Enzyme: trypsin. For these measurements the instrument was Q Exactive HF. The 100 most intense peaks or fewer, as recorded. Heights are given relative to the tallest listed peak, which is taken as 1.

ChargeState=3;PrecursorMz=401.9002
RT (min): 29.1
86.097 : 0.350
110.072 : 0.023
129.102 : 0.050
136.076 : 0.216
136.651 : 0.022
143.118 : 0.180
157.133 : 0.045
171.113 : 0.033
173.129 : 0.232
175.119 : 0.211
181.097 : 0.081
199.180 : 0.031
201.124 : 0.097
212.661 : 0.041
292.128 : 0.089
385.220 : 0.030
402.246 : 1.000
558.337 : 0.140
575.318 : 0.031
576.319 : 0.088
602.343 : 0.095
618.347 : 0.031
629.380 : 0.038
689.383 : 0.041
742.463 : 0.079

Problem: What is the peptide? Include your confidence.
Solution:
- AVYQLAPASKR | confident

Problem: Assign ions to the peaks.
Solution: immonium L/I 86.097, immonium Y 136.076, a2 143.118, b2 171.113, y1 175.119, internal-YQ 292.128, y5 558.337, b5 575.318, precursor^2 602.343, y6 629.380, y7 742.463